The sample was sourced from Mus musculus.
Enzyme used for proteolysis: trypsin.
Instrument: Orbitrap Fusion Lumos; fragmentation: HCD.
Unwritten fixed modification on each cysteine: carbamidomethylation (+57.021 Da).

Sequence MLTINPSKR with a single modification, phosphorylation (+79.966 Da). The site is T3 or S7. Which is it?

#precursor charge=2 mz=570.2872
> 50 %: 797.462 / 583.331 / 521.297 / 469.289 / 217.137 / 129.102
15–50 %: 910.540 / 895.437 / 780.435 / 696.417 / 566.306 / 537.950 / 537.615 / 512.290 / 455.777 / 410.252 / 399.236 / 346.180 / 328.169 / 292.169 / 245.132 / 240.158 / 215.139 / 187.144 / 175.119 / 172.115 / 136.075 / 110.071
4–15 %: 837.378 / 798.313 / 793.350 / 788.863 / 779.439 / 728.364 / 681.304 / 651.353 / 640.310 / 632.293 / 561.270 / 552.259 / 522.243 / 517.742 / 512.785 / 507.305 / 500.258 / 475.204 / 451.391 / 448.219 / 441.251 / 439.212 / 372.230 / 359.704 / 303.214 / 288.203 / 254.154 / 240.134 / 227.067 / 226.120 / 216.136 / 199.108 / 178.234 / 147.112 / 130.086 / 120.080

Looking at b3 at 346.180 and y5 at 681.304, the match is with S7, not with T3. The peptide is MLTINPS[Phospho]KR; the site is S7.

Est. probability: 99%
Interpreted peaks: y7-H3PO4 797.462; a2 217.137; precursor-H3PO4(2+) 521.297; y4-H3PO4 469.289; y5-H3PO4 583.331; b2 245.132; y6-H3PO4 696.417; y1 175.119; y7-H3PO4(2+) 399.236; b3 346.180; b3-H2O 328.169; int. LT-CO 187.144; y7 895.437; int. LT 215.139; y8-H3PO4(2+) 455.777; y8-H3PO4 910.540; y5-H3PO4(2+) 292.169; y2 303.214; y5 681.304; b4-H2O 441.251; y7(2+) 448.219